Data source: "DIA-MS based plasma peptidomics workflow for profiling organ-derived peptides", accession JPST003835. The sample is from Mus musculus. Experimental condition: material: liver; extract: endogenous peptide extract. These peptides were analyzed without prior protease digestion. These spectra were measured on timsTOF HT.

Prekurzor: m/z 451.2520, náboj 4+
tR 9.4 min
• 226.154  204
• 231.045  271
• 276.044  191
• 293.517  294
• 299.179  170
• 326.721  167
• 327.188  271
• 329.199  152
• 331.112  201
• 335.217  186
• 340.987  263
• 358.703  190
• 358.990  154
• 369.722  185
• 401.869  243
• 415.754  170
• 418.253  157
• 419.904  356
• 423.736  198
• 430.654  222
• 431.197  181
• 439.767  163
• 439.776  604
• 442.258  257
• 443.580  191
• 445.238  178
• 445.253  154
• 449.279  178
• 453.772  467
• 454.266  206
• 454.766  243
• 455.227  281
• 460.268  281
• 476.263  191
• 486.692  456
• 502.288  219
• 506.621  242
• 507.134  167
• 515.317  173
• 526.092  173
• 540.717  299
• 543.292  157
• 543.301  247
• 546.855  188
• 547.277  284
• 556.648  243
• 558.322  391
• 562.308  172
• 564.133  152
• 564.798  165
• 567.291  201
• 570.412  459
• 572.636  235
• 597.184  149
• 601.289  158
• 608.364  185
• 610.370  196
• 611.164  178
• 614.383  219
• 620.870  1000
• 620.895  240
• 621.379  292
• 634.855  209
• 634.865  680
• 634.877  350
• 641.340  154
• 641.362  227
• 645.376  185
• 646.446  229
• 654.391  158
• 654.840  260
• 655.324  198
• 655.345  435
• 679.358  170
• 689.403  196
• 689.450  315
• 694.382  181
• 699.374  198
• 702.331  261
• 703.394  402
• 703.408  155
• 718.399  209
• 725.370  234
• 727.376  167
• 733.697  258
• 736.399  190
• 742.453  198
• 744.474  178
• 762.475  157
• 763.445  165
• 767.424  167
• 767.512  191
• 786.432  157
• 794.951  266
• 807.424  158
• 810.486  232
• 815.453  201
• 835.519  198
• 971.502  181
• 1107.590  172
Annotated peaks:
299.179 → b3
369.722 → b7^2+
418.253 → b8^2+
445.253 → b9-17^2+
453.772 → b9^2+
502.288 → b10^2+
634.865 → b13^2+
694.382 → b14-18^2+
703.394 → b14^2+
Top candidate: AARPVSRPAPPPAHPPPS (prob. 0.90)
Mods: none
Chemical formula: C81H128N26O21
Calculated monoisotopic mass: 1800.9747 Da
Share of listed intensity explained: 11%
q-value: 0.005
From protein: Coiled-coil-helix-coiled-coil-helix domain containing 10 (Chchd10, Q7TNL9)
Residues: 9-26
Taxon: Mus musculus
Precursor neutral mass: 1800.979 Da